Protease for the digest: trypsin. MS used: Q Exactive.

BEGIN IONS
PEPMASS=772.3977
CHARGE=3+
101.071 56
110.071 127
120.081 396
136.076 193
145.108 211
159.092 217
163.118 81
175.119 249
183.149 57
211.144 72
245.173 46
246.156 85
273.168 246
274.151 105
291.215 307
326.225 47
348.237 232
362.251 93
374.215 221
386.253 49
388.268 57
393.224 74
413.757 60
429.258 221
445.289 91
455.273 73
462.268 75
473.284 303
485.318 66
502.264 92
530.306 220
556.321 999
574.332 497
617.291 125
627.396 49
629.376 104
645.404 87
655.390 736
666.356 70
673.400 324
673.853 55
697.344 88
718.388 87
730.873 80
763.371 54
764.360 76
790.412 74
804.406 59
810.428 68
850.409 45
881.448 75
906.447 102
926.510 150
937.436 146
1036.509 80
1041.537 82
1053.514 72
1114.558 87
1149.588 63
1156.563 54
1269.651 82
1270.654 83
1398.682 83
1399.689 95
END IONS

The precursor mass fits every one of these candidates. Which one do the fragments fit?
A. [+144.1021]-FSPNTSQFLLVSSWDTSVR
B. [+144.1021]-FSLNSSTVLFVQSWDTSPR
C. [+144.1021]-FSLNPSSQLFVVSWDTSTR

[+144.1021]-FSPNTSQFLLVSSWDTSVR, choice A. Totals of matched b and y ions: 9 for A, 2 for B and 3 for C.

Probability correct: 99%
Ion assignments: immonium Q 101.071, immonium F 120.081, whole tag 145.108, immonium W 159.092, y1 175.119, y4 462.268, y6 763.371, y14-NH3++ 804.406, y7 850.409, b7 906.447, y8 937.436, y9 1036.509, b8 1053.514, y10 1149.588